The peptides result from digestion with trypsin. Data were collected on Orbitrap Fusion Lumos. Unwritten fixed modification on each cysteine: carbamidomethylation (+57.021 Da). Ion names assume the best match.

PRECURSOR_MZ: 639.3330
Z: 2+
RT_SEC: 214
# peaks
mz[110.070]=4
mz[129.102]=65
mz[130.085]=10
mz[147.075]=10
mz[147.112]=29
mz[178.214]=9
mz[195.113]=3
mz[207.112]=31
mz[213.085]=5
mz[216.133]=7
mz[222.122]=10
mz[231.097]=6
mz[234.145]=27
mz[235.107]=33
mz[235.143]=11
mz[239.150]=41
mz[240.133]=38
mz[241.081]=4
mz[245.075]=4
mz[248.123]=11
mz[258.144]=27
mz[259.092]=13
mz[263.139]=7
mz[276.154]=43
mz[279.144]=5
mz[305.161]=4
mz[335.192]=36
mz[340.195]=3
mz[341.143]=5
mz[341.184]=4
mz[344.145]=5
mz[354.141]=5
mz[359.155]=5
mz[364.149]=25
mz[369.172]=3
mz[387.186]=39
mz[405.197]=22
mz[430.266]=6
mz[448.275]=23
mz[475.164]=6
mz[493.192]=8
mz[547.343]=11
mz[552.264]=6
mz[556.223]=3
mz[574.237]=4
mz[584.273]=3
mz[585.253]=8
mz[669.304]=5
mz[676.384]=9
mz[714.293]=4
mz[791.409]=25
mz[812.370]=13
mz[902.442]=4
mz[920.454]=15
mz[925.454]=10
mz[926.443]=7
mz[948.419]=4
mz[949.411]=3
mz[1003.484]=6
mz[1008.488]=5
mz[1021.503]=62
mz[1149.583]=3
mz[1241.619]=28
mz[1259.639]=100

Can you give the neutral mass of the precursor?
Neutral mass: 1276.651 Da; formula: (m/z − 1.00728) × 2.

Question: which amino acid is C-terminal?
Lysine, K.

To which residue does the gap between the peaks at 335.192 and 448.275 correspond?
The gap is 113.083, which matches leucine or isoleucine (L/I), residue mass 113.084.

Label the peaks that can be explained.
[(147.112, "y1 +K"), (234.145, "y2 +S"), (335.192, "y3 +T"), (448.275, "y4 +L"), (547.343, "y5 +V"), (676.384, "y6 +E"), (791.409, "y7 +D"), (920.454, "y8 +E"), (1021.503, "y9 +T"), (129.102, "y1-H2O"), (130.085, "y1-NH3"), (216.133, "y2-H2O"), (430.266, "y4-H2O"), (902.442, "y8-H2O"), (1003.484, "y9-H2O"), (239.150, "b2-H2O"), (240.133, "b2-NH3"), (340.195, "b3-H2O"), (341.184, "b3-NH3"), (585.253, "b5-NH3"), (714.293, "b6-NH3"), (812.370, "b7-H2O"), (925.454, "b8-H2O"), (926.443, "b8-NH3"), (213.085, "internal TE-H2O"), (231.097, "internal TE"), (245.075, "internal ED"), (344.145, "internal DEV"), (475.164, "internal TEDE")]

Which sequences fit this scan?
QKTEDEVLTSK (confident)

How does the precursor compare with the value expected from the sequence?
Calculated m/z: 639.3328; error: +0.3 ppm.